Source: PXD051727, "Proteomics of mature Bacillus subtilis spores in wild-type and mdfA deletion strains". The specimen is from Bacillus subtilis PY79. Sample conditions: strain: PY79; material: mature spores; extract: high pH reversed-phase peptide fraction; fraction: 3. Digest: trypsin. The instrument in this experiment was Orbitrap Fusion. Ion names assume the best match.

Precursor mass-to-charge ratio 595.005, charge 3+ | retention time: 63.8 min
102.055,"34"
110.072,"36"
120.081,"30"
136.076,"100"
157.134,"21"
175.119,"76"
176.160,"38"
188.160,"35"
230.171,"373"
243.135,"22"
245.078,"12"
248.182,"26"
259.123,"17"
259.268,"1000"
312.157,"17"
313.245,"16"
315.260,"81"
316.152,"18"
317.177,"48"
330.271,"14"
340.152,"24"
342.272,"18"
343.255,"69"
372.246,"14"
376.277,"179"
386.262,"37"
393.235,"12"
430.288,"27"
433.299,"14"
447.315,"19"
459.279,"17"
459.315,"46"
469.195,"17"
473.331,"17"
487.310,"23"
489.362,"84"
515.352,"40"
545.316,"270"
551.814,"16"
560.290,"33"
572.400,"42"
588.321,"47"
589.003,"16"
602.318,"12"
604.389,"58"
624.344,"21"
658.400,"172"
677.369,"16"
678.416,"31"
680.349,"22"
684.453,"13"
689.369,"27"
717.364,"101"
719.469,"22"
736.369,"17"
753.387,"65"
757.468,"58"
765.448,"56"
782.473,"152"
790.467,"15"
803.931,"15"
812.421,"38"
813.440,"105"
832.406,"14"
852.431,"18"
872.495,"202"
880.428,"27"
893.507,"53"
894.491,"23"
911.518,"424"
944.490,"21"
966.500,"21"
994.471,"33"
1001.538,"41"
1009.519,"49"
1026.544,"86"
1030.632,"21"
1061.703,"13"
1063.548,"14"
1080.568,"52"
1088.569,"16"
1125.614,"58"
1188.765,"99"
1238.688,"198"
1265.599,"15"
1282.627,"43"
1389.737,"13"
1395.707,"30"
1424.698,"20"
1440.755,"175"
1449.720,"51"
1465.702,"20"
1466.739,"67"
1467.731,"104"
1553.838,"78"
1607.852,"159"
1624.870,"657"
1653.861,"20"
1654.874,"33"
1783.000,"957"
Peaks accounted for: 1783.000 p | 911.518 y(5) | 230.171 whole tag | 545.316 b(3) | 872.495 b(6) | 1238.688 y(8) | 1440.755 y(10) | 658.400 b(4) | 782.473 y(4) | 136.076 Imm-Y | 1026.544 y(6) | 315.260 a(1) | 175.119 y(1) | 343.255 b(1) | 757.468 b(5) | 1125.614 y(7) | 765.448 y(4)-NH3 | 893.507 y(5)-H2O | 1009.519 y(6)-NH3 | 1001.538 b(7) | 515.352 y(2)-NH3 | 102.055 Imm-E | 678.416 y(3)-NH3 | 430.288 b(2) | 894.491 y(5)-NH3 | 316.152 int. SDL | 677.369 y(9)^2 | 589.003 p-H2O^3 | 1088.569 b(8)
Assignment: [TMT6plex]-ISDLVDESYK[TMT6plex]R
Certainty: 0.99
PTMs: a TMT 6/10/11-plex tag on the N-terminus and a TMT 6/10/11-plex tag on K10 | Elemental formula: C73[13C]8H133N17[15N]2O25 | Theoretical neutral mass: 1781.9929 Da | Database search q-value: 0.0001 | Species: Bacillus subtilis | Neutral mass: 1781.993 Da